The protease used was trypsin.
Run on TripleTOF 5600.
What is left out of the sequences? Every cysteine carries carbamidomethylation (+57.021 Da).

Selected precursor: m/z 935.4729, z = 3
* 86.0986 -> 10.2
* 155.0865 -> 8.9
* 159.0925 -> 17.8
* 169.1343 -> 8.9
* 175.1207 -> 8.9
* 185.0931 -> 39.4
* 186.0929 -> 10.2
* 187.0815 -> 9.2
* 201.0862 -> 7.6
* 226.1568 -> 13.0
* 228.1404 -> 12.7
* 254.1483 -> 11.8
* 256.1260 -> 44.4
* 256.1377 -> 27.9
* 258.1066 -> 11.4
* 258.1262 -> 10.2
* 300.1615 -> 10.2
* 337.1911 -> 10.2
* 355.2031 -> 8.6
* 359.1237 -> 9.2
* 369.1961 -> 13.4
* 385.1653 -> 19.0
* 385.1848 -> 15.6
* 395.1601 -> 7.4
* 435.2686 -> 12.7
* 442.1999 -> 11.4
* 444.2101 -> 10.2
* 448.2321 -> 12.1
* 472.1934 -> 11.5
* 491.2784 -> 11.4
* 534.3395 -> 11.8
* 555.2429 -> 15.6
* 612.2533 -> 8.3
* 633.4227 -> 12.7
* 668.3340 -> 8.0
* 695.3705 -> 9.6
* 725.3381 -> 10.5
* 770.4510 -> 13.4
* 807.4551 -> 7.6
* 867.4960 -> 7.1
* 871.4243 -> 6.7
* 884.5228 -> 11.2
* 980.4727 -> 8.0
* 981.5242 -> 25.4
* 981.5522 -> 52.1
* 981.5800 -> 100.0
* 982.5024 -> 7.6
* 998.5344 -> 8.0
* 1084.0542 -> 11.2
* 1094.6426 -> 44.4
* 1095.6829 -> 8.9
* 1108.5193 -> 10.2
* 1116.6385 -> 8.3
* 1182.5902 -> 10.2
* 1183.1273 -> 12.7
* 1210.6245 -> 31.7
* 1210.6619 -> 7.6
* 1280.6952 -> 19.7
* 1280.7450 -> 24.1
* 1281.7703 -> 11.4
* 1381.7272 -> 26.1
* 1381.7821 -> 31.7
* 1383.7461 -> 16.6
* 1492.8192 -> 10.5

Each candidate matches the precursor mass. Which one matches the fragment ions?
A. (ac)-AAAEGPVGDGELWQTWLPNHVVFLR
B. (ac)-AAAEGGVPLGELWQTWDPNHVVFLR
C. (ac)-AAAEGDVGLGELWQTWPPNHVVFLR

A, sequence (ac)-AAAEGPVGDGELWQTWLPNHVVFLR.

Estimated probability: 99%
Marked peaks: {"86.0986": "imm(L/I)", "159.0925": "imm(W)", "175.1207": "y1+", "185.0931": "b2+", "201.0862": "internal AE", "254.1483": "internal GPV", "256.1260": "b3+", "258.1066": "internal AEG", "385.1653": "b4+", "435.2686": "y3+", "442.1999": "b5+", "448.2321": "internal PNHV", "491.2784": "y8++", "534.3395": "y4+", "555.2429": "internal PVGDGE", "867.4960": "y7-NH3+", "884.5228": "y7+", "981.5522": "y8+", "1084.0542": "y18++", "1094.6426": "y9+", "1210.6245": "y21++", "1280.7450": "y10+", "1381.7821": "y11+", "1492.8192": "y12-NH3+"}